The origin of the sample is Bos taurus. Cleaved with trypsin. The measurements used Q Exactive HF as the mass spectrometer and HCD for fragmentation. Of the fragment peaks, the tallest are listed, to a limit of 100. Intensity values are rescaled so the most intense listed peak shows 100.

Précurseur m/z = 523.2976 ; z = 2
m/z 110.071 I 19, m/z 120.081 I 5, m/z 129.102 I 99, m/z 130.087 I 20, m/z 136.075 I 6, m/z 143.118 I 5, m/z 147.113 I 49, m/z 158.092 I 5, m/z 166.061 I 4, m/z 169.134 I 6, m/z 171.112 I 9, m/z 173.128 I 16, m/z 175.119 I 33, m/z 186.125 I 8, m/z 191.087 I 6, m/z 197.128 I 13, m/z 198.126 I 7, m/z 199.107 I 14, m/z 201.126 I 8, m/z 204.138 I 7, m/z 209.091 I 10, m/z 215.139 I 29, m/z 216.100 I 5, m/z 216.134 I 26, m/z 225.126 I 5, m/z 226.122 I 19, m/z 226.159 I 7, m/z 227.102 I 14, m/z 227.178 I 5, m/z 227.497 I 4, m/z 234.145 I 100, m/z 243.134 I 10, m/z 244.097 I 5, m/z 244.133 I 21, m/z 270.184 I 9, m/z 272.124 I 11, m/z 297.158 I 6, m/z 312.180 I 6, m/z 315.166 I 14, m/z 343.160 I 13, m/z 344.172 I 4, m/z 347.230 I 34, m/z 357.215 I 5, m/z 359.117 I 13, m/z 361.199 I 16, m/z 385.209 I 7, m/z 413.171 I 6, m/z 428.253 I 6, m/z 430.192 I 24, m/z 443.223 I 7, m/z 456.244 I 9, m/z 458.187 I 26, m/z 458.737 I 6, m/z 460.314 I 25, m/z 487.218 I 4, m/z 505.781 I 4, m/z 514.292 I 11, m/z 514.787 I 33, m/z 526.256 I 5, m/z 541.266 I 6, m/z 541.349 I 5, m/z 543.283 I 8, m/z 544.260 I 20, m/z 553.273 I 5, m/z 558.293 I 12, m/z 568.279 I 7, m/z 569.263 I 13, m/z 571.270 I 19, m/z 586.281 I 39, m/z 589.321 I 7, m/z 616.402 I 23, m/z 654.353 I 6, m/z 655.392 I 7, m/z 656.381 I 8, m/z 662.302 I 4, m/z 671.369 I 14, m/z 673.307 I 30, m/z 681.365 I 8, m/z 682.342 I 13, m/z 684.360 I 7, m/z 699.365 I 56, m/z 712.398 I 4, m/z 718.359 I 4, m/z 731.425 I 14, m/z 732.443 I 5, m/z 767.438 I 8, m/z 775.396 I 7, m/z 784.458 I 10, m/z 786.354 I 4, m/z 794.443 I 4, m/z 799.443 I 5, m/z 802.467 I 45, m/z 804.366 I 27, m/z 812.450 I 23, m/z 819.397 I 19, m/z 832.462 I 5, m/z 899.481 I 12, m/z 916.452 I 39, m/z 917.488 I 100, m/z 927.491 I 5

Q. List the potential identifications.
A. KDADGVLLSK - 99%

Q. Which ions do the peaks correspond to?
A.
147.113,y1+
234.145,y2+
347.230,y3+
460.314,y4+
616.402,y6+
731.425,y7+
802.467,y8+
917.488,y9+
244.133,b2+
315.166,b3+
430.192,b4+
487.218,b5+
586.281,b6+
699.365,b7+
812.450,b8+
899.481,b9+
129.102,y1-H2O+
130.087,y1-NH3+
357.215,y7-H2O++
784.458,y8-H2O+
226.122,b2-H2O+
227.102,b2-NH3+
297.158,b3-H2O+
413.171,b4-NH3+
568.279,b6-H2O+
569.263,b6-NH3+
681.365,b7-H2O+
682.342,b7-NH3+
794.443,b8-H2O+
216.134,a2+
671.369,a7+
514.292,parent-H2O++
514.787,parent-NH3++
272.124,int. DGV
343.160,int. ADGV
359.117,int. DADG
385.209,int. DGVL

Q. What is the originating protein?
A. Keratin, type II cytoskeletal 78 (KRT78, A6QNX5), residues 214 to 223.

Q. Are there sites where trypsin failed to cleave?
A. Cleavage was missed after K1, for a total of 1.

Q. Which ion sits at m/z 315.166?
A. The signal at m/z 315.166 corresponds to b3+, namely the first 3 residues (KDA), charge 1+.